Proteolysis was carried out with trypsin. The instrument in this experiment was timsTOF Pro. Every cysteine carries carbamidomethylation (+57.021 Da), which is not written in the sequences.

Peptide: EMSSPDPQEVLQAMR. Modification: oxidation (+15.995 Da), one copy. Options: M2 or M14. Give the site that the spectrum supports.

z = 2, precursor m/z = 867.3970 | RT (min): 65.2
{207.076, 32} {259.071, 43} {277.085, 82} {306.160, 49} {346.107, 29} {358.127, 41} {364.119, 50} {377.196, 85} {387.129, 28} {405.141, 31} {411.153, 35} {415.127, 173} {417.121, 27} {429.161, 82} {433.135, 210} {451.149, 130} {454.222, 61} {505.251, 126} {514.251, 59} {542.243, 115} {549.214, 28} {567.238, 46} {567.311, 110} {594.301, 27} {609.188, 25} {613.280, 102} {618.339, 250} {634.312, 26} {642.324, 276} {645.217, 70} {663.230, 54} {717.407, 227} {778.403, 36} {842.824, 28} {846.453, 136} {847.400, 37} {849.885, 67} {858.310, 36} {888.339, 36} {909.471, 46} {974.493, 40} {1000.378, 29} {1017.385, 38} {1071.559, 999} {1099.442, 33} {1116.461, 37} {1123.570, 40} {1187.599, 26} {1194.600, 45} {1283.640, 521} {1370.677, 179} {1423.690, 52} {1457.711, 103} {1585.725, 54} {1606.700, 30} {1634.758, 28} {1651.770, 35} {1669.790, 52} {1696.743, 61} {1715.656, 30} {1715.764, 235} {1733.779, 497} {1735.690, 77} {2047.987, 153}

Fits M2, not M14: y11^2+ at 642.324, y9 at 1071.559 and y11 at 1283.640. So it is M2: EM[Oxidation]SSPDPQEVLQAMR.

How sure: 0.99
Ions assigned:
1071.559 → y9
1283.640 → y11
1733.779 → precursor
642.324 → y11^2+
618.339 → y5
717.407 → y6
433.135 → b4-H2O
1370.677 → y12
846.453 → y7
451.149 → b4
505.251 → y4
567.311 → internal PQEVL
1457.711 → y13
377.196 → y3
277.085 → b2
645.217 → b6-H2O
663.230 → b6
364.119 → b3
306.160 → y2
567.238 → internal PDPQE
259.071 → b2-H2O
1017.385 → b9
1116.461 → b10
888.339 → b8
346.107 → b3-H2O